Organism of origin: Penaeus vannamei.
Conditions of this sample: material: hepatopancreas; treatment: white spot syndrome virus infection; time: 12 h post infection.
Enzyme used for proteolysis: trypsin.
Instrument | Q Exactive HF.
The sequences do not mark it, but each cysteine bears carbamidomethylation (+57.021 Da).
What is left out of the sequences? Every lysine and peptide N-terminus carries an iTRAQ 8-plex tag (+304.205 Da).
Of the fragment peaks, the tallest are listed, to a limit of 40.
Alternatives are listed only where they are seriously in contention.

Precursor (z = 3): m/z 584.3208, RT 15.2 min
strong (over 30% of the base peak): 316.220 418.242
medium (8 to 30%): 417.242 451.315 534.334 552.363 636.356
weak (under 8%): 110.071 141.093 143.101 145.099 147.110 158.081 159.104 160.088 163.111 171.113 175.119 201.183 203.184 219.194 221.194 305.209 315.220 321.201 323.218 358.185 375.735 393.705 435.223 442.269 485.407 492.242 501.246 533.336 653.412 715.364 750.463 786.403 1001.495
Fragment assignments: 451.315 = y1 +K, 552.363 = y2 +T, 653.412 = y3 +T, 750.463 = y4 +P, 375.735 = y4^2+, 442.269 = b1 +H, 715.364 = b4 +SGE, 358.185 = b4^2+, 786.403 = b5 +A, 393.705 = b5^2+, 1001.495 = b7 +TN, 501.246 = b7^2+, 435.223 = b6-H2O^2+, 492.242 = b7-H2O^2+, 110.071 = imm. H, 305.209 = intact tag
Likeliest peptide: HSGEATNPTTK [0.99]
Modifications: only the fixed ones | Molecular formula: C60[13C]14H123N21[15N]2O25 | Bonds covered: 7 of 10 | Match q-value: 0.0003 | Protein match: CCR4-NOT transcription complex subunit 1 (C7M84_023681, A0A3R7Q0Z2) | Location: 1978-1988 | Observed mass: 1749.941 Da | Order taken from the database: S2-E4, T6-N7